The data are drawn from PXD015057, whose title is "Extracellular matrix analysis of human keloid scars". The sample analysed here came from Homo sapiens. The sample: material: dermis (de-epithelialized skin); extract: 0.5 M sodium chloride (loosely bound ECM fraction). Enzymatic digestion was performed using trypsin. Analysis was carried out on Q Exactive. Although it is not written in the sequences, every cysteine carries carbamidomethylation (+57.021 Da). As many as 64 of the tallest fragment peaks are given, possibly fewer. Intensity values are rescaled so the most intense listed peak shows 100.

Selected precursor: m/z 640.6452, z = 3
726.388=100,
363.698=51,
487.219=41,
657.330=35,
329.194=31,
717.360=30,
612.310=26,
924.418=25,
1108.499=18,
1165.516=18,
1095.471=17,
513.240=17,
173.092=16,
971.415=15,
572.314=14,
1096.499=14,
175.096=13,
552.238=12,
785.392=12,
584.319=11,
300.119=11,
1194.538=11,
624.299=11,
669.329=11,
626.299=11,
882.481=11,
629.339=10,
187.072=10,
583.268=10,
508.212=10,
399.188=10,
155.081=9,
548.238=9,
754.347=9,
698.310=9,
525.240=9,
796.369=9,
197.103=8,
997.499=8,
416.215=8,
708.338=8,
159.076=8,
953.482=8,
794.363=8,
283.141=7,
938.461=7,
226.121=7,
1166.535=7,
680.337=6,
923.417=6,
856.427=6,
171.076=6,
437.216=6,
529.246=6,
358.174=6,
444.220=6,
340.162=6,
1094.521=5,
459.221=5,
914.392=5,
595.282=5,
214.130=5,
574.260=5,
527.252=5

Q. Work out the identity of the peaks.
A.
y3: 329.194
y4: 444.220
y5: 572.314
y6: 629.339
y7: 726.388
y7 2+: 363.698
y9: 882.481
y10: 997.499
y16 2+: 717.360
b4: 358.174
b5: 487.219
b8: 698.310
b11: 923.417
b13: 1095.471
b13 2+: 548.238
b14: 1194.538
b18 2+: 796.369
y6-NH3: 612.310
b3-H2O: 283.141
b4-H2O: 340.162
b4-NH3 2+: 171.076
a5: 459.221
internal PG: 155.081
internal GE-CO: 159.076
internal GE: 187.072
internal PGGPGA: 437.216

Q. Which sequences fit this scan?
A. GDKGEPGGPGADGVPGKDGPR
Certainty: very high, 99%

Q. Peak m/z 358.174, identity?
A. m/z 358.174 = b4; the first 4 residues (GDKG), charge 1+.